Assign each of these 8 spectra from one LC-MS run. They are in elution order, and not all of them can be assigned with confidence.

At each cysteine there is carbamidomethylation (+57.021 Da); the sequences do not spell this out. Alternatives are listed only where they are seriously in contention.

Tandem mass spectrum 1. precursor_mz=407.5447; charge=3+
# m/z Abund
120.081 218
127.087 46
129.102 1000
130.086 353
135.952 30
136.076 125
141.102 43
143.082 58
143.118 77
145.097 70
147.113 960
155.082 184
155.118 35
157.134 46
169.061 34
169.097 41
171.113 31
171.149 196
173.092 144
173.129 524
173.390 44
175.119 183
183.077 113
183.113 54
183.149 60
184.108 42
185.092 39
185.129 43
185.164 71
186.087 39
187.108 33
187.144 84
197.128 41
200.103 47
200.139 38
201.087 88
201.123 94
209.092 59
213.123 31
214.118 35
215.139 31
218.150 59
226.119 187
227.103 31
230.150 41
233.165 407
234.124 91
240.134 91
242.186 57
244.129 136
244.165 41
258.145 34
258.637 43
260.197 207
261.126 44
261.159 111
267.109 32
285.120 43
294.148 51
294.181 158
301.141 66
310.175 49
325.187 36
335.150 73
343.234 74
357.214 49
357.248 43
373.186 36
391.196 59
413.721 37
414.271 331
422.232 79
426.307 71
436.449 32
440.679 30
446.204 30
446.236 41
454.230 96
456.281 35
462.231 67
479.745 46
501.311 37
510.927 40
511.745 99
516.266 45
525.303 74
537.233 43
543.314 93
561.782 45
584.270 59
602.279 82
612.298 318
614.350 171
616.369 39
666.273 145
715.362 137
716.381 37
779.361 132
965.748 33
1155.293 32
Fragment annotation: nothing assigned
Candidate: not identified

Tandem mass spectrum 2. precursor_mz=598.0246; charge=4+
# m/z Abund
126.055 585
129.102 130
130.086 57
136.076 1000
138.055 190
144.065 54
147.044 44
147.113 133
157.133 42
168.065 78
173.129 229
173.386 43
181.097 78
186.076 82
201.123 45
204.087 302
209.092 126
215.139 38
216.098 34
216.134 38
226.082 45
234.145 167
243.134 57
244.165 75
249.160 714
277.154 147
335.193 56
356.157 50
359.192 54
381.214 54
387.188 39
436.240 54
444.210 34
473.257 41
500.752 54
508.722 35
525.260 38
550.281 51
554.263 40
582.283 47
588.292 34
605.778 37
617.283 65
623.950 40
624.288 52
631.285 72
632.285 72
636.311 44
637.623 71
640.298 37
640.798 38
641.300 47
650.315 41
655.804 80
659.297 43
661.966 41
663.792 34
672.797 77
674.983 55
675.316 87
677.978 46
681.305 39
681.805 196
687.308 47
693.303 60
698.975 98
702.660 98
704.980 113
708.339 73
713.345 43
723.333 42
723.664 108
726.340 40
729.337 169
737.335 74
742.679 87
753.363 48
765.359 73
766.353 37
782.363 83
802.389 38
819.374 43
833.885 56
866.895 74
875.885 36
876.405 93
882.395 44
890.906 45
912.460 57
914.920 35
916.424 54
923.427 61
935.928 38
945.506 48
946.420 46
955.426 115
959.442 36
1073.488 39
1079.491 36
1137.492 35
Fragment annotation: 147.113 is y1, 234.145 is y2, 335.193 is y3, 436.240 is y4, 753.363 is y5, 916.424 is y6, 1079.491 is y7, 866.895 is y13 2+, 623.950 is y14 3+, 661.966 is y15 3+, 704.980 is y16 3+, 742.679 is y17 3+, 277.154 is b2, 912.460 is b8, 525.260 is b9 2+, 582.283 is b10 2+, 655.804 is b11 2+, 737.335 is b12 2+, 129.102 is y1-H2O, 130.086 is y1-NH3, 216.134 is y2-H2O, 249.160 is a2, 136.076 is immonium Y, 624.288 is y14 3+ 13C
Candidate: YIENHGVVHNM(+15.99)YYN(+203.08)TTSK (prob. 85%)
Molecular formula: C104H153N27O36S
Order not shown by the fragments: G6-V8

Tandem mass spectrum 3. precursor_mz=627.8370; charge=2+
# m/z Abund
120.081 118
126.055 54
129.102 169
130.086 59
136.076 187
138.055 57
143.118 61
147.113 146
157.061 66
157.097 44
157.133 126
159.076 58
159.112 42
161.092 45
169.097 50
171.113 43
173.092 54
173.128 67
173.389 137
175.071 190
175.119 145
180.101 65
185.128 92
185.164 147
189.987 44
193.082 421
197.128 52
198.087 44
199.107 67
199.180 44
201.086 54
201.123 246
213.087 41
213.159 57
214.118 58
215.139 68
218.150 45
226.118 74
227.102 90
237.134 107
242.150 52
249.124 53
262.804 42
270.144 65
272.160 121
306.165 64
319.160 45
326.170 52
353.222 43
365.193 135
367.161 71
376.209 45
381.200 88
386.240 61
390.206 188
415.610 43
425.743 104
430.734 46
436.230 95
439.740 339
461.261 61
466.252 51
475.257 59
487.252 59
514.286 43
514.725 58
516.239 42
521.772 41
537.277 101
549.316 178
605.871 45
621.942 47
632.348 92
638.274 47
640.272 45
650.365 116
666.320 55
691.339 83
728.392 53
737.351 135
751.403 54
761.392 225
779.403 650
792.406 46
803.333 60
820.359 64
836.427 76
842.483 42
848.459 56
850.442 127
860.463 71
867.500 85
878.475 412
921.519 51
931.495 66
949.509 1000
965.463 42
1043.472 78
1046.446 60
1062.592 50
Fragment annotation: 193.082 is y2, 306.165 is y3, 237.134 is b2, 365.193 is b3, 436.230 is b4, 549.316 is b5, 650.365 is b6, 779.403 is b7, 390.206 is b7 2+, 878.475 is b8, 439.740 is b8 2+, 949.509 is b9, 475.257 is b9 2+, 1062.592 is b10, 175.071 is y2-H2O, 632.348 is b6-H2O, 761.392 is b7-H2O, 381.200 is b7-H2O 2+, 860.463 is b8-H2O, 430.734 is b8-H2O 2+, 931.495 is b9-H2O, 466.252 is b9-H2O 2+, 921.519 is a9, 143.118 is int(VA-CO), 157.133 is int(AL-CO), 171.113 is int(VA), 173.128 is int(IS-CO), 185.128 is int(AL), 197.128 is int(LT-H2O), 201.123 is int(IS), 215.139 is int(LT), 272.160 is int(AIS)
Candidate: VHQALTEVAISS (prob. 99%)
Molecular formula: C54H91N15O19
Order not shown by the fragments: V1-H2

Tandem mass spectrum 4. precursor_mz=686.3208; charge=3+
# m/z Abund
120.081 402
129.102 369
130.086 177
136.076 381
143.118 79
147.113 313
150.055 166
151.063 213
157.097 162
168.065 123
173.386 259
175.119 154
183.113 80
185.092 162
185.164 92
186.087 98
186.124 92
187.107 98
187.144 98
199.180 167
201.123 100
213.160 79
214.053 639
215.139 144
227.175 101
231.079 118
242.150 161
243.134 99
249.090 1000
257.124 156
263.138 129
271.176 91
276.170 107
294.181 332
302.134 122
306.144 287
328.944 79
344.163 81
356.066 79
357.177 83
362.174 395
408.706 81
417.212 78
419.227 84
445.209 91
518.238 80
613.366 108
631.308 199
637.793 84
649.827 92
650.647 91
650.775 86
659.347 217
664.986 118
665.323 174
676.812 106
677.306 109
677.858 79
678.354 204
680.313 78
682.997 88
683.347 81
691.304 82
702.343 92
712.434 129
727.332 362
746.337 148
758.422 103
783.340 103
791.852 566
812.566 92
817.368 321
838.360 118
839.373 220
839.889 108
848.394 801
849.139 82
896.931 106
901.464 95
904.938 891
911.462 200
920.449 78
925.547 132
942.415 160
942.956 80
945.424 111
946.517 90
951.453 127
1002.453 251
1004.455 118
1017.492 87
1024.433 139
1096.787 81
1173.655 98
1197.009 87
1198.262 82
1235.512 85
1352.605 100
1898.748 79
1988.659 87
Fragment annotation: nothing assigned
Candidate: unknown

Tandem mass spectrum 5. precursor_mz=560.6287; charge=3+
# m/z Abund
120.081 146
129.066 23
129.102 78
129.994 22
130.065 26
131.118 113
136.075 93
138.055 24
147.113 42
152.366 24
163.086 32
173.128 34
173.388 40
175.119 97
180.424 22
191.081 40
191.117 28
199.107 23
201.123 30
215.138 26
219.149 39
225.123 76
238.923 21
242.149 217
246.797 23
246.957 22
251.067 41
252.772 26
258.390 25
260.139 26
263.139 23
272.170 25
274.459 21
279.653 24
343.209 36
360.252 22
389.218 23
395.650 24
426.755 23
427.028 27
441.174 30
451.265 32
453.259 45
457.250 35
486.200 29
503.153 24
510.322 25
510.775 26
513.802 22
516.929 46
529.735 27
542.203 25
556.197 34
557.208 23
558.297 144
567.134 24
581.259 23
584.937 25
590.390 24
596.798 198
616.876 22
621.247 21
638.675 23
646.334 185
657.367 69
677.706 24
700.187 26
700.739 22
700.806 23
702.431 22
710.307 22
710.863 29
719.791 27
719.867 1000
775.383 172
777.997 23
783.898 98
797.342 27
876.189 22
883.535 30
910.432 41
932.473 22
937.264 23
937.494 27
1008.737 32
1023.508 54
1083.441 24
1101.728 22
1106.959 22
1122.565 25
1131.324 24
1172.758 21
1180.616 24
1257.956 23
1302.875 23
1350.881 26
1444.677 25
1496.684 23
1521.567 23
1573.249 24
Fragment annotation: 175.119 is y1, 343.209 is y3, 457.250 is y4, 558.297 is y5, 279.653 is y5 2+, 657.367 is y6, 883.535 is y8, 510.775 is y9 2+, 596.798 is y11 2+, 646.334 is y12 2+, 719.867 is y13 2+, 783.898 is y14 2+, 242.149 is b2, 389.218 is b3, 797.342 is b7, 910.432 is b8, 1023.508 is b9, 710.863 is y13-H2O 2+, 775.383 is y14-NH3 2+, 225.123 is b2-NH3, 173.128 is int(VT-CO), 201.123 is int(VT), 120.081 is immonium F
Candidate: LQFVGDDLLVTNPAR with a sodium ion in place of a proton (+21.982 Da); the site is not settled (prob. 90%)

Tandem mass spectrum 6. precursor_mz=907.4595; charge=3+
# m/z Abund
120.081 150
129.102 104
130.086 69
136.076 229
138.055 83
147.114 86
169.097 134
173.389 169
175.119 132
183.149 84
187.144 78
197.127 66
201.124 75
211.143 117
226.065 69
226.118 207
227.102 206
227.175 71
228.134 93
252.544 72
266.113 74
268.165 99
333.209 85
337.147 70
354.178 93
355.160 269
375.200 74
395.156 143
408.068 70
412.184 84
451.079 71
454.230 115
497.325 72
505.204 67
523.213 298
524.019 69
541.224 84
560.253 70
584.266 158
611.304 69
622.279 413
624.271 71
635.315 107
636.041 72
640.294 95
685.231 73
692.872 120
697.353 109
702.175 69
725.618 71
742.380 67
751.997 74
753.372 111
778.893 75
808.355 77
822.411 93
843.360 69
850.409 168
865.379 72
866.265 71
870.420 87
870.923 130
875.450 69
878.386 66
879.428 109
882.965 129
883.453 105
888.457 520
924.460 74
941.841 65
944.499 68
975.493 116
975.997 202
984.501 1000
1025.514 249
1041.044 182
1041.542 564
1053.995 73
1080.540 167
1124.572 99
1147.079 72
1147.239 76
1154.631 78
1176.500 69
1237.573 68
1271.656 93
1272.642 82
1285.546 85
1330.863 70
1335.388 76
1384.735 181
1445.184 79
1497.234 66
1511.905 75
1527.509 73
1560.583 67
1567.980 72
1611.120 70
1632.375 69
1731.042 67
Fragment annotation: 175.119 is y1, 888.457 is y5, 1025.514 is y6, 1124.572 is y7, 1271.656 is y8, 1384.735 is y9, 692.872 is y9 2+, 778.893 is y11 2+, 822.411 is y12 2+, 879.428 is y13 2+, 984.501 is y15 2+, 1041.044 is y16 2+, 541.224 is b5, 640.294 is b6, 753.372 is b7, 870.420 is y13-H2O 2+, 870.923 is y13-NH3 2+, 975.493 is y15-H2O 2+, 975.997 is y15-NH3 2+, 266.113 is b3-H2O, 395.156 is b4-H2O, 523.213 is b5-H2O, 622.279 is b6-H2O, 355.160 is int(PEQ), 412.184 is int(GPEQ), 454.230 is int(PEQV), 584.266 is int(PINSGD), 120.081 is immonium F
Candidate: EGPEQVIPINSGDLFVHPLWN(+203.08)R (prob. 85%)
Molecular formula: C123H186N32O38
Order not shown by the fragments: E1-Q5, P8-I9, G12-D13, P18-N21

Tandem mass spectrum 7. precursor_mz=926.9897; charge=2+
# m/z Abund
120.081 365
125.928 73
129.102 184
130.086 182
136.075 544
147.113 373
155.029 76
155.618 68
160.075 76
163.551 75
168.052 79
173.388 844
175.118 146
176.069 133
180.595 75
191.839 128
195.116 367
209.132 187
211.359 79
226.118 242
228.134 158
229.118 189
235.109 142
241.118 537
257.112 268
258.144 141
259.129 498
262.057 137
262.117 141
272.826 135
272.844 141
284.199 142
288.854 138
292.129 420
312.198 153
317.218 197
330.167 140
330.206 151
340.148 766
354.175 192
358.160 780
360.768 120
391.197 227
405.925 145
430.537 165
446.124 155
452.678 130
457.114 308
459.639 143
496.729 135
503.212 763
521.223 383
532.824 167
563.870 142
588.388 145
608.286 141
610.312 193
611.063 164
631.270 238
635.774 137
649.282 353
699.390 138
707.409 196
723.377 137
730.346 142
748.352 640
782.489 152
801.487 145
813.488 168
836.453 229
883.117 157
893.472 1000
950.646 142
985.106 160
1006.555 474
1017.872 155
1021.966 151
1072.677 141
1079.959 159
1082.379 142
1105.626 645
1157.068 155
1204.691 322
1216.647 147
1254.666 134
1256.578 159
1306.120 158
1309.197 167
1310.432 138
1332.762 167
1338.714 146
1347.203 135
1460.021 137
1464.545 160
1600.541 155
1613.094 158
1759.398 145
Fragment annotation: 147.113 is y1, 317.218 is y3, 707.409 is y6, 836.453 is y7, 893.472 is y8, 1006.555 is y9, 1105.626 is y10, 1204.691 is y11, 1332.762 is y12, 257.112 is b2, 358.160 is b3, 521.223 is b4, 649.282 is b5, 748.352 is b6, 129.102 is y1-H2O, 130.086 is y1-NH3, 340.148 is b3-H2O, 503.212 is b4-H2O, 631.270 is b5-H2O, 730.346 is b6-H2O, 229.118 is a2, 330.167 is a3, 228.134 is int(QV), 284.199 is int(LAV), 292.129 is int(YQ), 391.197 is int(YQV), 136.075 is immonium Y
Candidate: (+27.99)-DLTYQVVLGEYNLAVK (prob. 60%); alternatively DLT(+27.99)YQVVLGEYNLAVK (prob. 25%)
The site of the modification is ambiguous.

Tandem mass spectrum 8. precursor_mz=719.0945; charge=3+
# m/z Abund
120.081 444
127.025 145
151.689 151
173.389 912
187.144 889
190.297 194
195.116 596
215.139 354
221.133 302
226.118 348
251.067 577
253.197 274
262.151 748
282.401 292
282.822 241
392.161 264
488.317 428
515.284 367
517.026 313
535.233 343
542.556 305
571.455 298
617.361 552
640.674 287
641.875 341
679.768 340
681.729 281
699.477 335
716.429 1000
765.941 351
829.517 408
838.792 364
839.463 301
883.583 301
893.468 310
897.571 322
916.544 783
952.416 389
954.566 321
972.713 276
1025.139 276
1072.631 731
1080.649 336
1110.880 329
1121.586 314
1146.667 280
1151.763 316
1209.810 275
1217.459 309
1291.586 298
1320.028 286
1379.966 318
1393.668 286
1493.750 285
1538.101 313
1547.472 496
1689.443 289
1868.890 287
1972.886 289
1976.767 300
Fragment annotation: 262.151 is y2, 488.317 is y4, 617.361 is y5, 716.429 is y6, 829.517 is y7, 916.544 is y8, 1072.631 is y10, 215.139 is b2, 515.284 is b5, 839.463 is b8-H2O, 187.144 is a2
Candidate: TITAQLQTLLGVSLVEILSR (prob. 90%)
Molecular formula: C96H171N25O30
Order not shown by the fragments: T1-I2, T3-Q5, L6-L10, G11-V12, S19-R20

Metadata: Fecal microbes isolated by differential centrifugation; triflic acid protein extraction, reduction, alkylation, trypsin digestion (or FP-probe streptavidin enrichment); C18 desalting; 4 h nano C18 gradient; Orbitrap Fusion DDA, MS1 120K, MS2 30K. The sample: organism: human gut microbiota; material: fecal microbes (stool). Digestion enzyme: trypsin. Instrument: Orbitrap Fusion; fragmentation: HCD.